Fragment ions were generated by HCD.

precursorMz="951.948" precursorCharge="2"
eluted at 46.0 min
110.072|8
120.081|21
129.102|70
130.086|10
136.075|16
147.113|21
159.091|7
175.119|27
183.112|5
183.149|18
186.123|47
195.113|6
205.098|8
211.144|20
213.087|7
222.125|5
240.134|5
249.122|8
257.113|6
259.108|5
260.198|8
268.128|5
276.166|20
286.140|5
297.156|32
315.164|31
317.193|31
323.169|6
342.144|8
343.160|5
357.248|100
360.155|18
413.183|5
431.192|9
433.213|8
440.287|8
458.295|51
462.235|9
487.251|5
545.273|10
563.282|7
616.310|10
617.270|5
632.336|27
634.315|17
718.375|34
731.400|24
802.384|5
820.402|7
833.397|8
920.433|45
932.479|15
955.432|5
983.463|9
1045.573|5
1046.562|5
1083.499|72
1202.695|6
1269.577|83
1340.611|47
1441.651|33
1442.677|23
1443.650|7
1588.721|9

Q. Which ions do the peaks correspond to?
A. 357.248 y3, 1269.577 y10, 1083.499 y9, 129.102 y1-H2O, 458.295 y4, 186.123 b2, 1340.611 y11, 920.433 y8, 718.375 y6, 1441.651 y12, 297.156 b3-H2O, 315.164 b3, 147.113 y1, 120.081 imm. F, 211.144 int PL, 183.149 int PL-CO, 634.315 b6, 136.075 imm. Y, 545.273 b5-H2O, 130.086 y1-NH3, 616.310 b6-H2O, 462.235 b4, 1588.721 y13, 983.463 b8, 833.397 y7, 249.122 int FT, 440.287 y4-H2O, 260.198 y2, 820.402 b7, 563.282 b5, 159.091 imm. W, 802.384 b7-H2O

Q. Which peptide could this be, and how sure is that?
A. GKEFTAWYSDMETPLK
Conf.: 99%
Also possible: none